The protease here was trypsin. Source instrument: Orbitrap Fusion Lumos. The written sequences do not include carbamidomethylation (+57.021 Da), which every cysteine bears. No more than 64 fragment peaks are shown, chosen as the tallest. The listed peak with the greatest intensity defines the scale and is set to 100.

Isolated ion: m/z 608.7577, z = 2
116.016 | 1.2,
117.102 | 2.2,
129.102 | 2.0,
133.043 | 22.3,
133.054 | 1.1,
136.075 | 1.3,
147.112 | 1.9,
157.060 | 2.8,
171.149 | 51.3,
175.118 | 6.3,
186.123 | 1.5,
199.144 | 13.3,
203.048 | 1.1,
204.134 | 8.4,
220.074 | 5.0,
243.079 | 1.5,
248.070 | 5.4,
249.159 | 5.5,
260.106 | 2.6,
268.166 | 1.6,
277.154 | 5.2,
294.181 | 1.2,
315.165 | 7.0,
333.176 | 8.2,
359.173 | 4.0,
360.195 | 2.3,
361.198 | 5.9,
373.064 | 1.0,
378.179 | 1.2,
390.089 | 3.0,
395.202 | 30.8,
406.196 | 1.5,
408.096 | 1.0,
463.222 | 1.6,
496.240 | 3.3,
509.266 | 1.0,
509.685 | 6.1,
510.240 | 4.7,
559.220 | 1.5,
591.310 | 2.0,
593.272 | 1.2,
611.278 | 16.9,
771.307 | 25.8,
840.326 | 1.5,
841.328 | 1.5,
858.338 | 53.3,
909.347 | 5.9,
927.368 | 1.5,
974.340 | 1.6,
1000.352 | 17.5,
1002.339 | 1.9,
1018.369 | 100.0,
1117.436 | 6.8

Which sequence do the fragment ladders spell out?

Precursor (2+) at m/z 608.7577: neutral mass 1215.501 Da.

y series (read from the C-terminus; start 19.018, water plus a proton):
y1 175.118: +156.100 = R
y3 395.202: +220.084 = a gap that fits G + Y (order open)
y5 611.278: +216.076 = a gap that fits D + T, or E + S (order open)
y6 771.307: +160.029 = C(+57.02)
y7 858.338: +87.031 = S
y8 1018.369: +160.031 = C(+57.02)
y9 1117.436: +99.067 = V
Delta mass, final y ion to intact peptide (MH+): 99.07 = V

Starting from a proton (1.007), the b series reads from the N-terminus:
b2 199.144: +198.137 = possibly V + V
b3 359.173: +160.029 = C(+57.02)

Reading, N- to C-terminus: VVCSC[gap 216.076][gap 220.084]R (unresolved stretches are given as masses).

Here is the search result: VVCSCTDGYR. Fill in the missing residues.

216.076 Da is TD, whose residues add up to 216.075.
220.084 Da is GY, whose residues add up to 220.085.
Calculated mass 1215.501 Da; observed 1215.501 Da.

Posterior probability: 99%
Fragment ions:
1018.369 → y8
858.338 → y7
171.149 → a2
395.202 → y3
771.307 → y6
133.043 → C(cam) immonium
1000.352 → y8-H2O
611.278 → y5
199.144 → b2
1117.436 → y9
175.118 → y1
509.685 → y8(2+)
248.070 → int CS
220.074 → int CS-CO
359.173 → b3
390.089 → int CSC-H2O
260.106 → int VC
841.328 → y7-H2O M+1
840.326 → y7-H2O
559.220 → y9(2+)
136.075 → Y immonium
378.179 → y3-NH3
408.096 → int CSC